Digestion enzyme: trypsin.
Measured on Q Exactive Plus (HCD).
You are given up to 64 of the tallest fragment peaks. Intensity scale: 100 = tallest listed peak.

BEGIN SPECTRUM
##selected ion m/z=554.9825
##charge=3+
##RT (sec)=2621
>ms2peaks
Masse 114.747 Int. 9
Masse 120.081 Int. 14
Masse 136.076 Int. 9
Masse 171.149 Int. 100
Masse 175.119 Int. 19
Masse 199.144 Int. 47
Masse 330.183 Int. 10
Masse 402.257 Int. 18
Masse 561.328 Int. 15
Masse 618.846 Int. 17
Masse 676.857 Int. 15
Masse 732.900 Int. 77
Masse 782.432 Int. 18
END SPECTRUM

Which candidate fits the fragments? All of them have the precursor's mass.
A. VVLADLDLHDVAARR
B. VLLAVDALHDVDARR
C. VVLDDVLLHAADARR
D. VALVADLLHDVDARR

Answer: C

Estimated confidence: 0.99
Interpreted peaks: 171.149 -> a2 | 175.119 -> y1 | 199.144 -> b2 | 330.183 -> y6 2+ | 402.257 -> y3 | 561.328 -> y10 2+ | 618.846 -> y11 2+ | 732.900 -> y13 2+ | 782.432 -> y14 2+